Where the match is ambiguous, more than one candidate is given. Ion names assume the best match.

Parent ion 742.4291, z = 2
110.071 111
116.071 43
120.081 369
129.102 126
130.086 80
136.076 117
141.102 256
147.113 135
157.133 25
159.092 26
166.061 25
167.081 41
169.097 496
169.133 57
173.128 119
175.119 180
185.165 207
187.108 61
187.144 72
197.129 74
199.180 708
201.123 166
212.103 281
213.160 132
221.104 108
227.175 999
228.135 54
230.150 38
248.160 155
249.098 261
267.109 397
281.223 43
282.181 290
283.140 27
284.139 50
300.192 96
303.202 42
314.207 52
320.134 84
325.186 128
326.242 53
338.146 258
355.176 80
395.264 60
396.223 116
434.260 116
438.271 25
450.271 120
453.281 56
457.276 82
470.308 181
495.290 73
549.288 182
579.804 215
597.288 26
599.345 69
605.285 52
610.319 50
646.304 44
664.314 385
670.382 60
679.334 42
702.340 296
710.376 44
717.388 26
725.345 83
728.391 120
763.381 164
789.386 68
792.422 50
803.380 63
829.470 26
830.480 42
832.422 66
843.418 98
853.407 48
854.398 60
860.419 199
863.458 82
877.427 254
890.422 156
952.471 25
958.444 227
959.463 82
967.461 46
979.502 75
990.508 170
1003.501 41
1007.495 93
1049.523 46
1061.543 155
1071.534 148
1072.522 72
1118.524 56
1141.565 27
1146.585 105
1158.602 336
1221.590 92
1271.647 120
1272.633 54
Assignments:
mz,ion
147.11,y1 +K
248.16,y2 +T
434.26,y4 +SV
549.29,y5 +D
664.31,y6 +N[Deamidated]
763.38,y7 +V
877.43,y8 +N
990.51,y9 +I
1061.54,y10 +A
1158.60,y11 +P
579.80,y11^2
227.18,b2 +LL
326.24,b3 +V
129.10,y1-H2O
130.09,y1-NH3
230.15,y2-H2O
646.30,y6-H2O
1141.57,y11-NH3
199.18,a2
282.18,internal PAI
396.22,internal PAIN
495.29,internal PAINV
610.32,internal PAINVN[Deamidated]
Ranking:
#1 LLVPAINVN[Deamidated]DSVTK | 90%
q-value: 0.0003 | Source protein: Adenosylhomocysteinase (cys-18, V5INR2) | Location: 176-189 | Taxon: Neurospora crassa | Stretches of unproven order: S11-V12

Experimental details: Species of origin: Neurospora crassa. Conditions of this sample: strain: FGSC 2489; genotype: wild type; medium: Vogel's salts, pre-grown on 2% sucrose; treatment: glucomannodextrins; dose: 2 mM; time: 2 minute. Protease for the digest: trypsin. Measured on Q Exactive.